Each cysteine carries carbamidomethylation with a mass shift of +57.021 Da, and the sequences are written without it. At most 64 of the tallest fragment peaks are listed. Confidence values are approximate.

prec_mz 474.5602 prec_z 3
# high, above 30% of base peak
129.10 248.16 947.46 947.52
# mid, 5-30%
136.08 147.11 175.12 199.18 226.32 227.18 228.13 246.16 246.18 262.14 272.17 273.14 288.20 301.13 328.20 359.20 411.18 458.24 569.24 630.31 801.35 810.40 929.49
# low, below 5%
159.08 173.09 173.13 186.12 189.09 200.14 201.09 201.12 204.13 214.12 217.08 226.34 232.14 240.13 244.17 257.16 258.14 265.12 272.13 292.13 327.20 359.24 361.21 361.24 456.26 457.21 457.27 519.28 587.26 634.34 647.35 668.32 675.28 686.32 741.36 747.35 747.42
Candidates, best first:
1) YEDKDGKQPEGR (confidence 90%)
Modified residues: none
Calculated mass: 1420.6583 Da
Bonds covered: 3 of 11
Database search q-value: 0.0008
Source protein: Aflatoxin B1 aldehyde reductase member 2 (Akr7a2, Q8CG45)
Position in protein: 247-258
Organism: Rattus norvegicus
Order not shown by the fragments: Y1-Q8, P9-E10
Fragment annotation: 136.08 imm(Y) | 175.12 y1 | 232.14 y2 | 265.12 a2 | 458.24 y4 | 587.26 b10-NH3(2+)
Probably mixed in: HYQGTVDK, charge 2, m/z 474.23; its peaks: 147.11 y1 | 262.14 y2 | 301.13 b2 | 361.21 y3 | 519.28 y5 | 686.32 b6 | 801.35 b7 | 810.40 y7

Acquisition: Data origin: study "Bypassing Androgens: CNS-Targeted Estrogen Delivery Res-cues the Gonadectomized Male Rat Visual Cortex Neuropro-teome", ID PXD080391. The sample under study is from Rattus norvegicus. Conditions of this sample: strain: Brown Norway; material: visual cortex. Digestion: trypsin. Acquisition was done on Orbitrap Exploris 480.